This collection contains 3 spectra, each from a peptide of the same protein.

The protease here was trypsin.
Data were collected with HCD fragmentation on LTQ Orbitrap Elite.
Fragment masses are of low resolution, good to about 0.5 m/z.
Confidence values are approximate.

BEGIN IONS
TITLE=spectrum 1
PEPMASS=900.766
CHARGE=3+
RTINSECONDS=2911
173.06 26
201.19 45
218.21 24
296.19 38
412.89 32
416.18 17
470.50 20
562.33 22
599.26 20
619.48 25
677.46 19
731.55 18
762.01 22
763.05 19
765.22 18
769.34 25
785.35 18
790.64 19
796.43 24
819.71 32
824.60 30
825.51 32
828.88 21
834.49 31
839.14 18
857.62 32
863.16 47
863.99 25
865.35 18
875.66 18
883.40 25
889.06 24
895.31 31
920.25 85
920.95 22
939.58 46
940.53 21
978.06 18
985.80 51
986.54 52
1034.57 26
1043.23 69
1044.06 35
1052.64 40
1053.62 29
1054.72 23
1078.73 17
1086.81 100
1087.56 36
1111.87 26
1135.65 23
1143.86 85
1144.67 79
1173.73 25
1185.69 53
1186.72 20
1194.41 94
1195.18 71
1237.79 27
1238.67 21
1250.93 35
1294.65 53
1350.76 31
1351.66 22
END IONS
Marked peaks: 218.21 [y2 +AK]; 677.46 [y6]; 824.60 [y7 +F]; 412.89 [y7++]; 939.58 [y8 +D]; 470.50 [y8++]; 1052.64 [y9 +L]; 562.33 [y10++ +A]; 1237.79 [y11 +N]; 619.48 [y11++]; 1350.76 [y12 +I]; 762.01 [y14++ +GD]; 819.71 [y15++ +D]; 863.16 [y16++ +S]; 920.25 [y17++ +N]; 985.80 [y18++ +M]; 1043.23 [y19++ +D]; 1086.81 [y20++ +S]; 1143.86 [y21++ +N]; 1194.41 [y22++ +T]; 796.43 [y22+++]; 1250.93 [y23++ +L]; 201.19 [b2 +IS]; 731.55 [b7]; 834.49 [y23+++ or a8]; 940.53 [y8 iso1]; 1053.62 [y9 iso1]; 1238.67 [y11 iso1]; 1351.66 [y12 iso1]
Top hit: ISLTNSDMNSDGDINALDFAM(ox)LKAK
Chance of being right: 0.99
Other possibilities: n/a

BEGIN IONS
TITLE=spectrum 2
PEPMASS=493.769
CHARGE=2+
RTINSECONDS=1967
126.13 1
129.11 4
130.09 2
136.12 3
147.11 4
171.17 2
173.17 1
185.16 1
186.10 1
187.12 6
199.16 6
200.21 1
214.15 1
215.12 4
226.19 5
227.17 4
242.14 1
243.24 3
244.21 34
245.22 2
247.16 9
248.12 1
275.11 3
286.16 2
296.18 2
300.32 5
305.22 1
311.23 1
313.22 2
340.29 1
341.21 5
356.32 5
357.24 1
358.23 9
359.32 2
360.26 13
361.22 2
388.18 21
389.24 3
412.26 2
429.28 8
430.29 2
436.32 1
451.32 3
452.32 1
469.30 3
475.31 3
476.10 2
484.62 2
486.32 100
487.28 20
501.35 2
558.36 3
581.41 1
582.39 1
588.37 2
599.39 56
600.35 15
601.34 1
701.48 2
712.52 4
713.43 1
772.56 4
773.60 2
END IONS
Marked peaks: 147.11 [y1 +K]; 244.21 [y2 +P]; 358.23 [y3 +N]; 429.28 [y4 +A]; 215.12 [y4++]; 486.32 [y5 +G]; 599.39 [y6 +L]; 300.32 [y6++]; 712.52 [y7 +I]; 275.11 [b2 +(pyro)-QY]; 388.18 [b3 +I]; 501.35 [b4 +L]; 558.36 [b5 +G]; 129.11 [y1-H2O]; 226.19 [y2-H2O]; 341.21 [y3-NH3]; 469.30 [y5-NH3]; 247.16 [a2]; 360.26 [a3]; 136.12 [Imm-Y]; 359.32 [y3 iso1]; 389.24 [b3 iso1]; 430.29 [y4 iso1]; 487.28 [y5 iso1]; 600.35 [y6 iso1]; 713.43 [y7 iso1]
Top hit: (pyro)-QYILGANPK
Chance of being right: 0.99
Other possibilities: n/a

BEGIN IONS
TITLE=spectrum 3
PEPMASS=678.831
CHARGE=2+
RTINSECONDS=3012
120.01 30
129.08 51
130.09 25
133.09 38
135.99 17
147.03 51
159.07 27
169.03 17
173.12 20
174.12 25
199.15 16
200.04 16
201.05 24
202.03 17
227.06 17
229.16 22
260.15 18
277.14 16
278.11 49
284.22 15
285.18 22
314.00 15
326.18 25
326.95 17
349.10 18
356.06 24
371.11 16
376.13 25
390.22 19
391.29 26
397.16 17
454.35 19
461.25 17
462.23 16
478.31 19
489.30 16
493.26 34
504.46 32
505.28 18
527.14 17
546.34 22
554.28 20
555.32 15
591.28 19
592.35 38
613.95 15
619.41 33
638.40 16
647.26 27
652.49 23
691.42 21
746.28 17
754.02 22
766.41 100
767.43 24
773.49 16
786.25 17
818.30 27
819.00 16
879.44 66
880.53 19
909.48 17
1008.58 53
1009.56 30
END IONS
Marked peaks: 147.03 [y1 +K]; 278.11 [y2 +M]; 391.29 [y3 +I]; 504.46 [y4 +I]; 619.41 [y5 +D]; 766.41 [y6 +F]; 879.44 [y7 +I]; 1008.58 [y8 +E]; 349.10 [b3 +NSM(ox)]; 478.31 [b4 +E]; 591.28 [b5 +I]; 129.08 [y1-H2O]; 260.15 [y2-H2O]; 461.25 [b4-NH3]; 174.12 [a2]; 120.01 [Imm-F]; 767.43 [y6 iso1]; 880.53 [y7 iso1]; 1009.56 [y8 iso1]
Top hit: NSM(ox)EIFDIIMK
Chance of being right: 0.99
Other possibilities: n/a

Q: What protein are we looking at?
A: cellulase (Ccel_0740, B8I7W1, Ruminiclostridium cellulolyticum).

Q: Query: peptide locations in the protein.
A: NSMEIFDIIMK (141-151), QYILGANPK (497-505), ISLTNSDMNSDGDINALDFAMLKAK (506-530).

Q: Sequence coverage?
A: Coverage = 45/534 residues = 8%.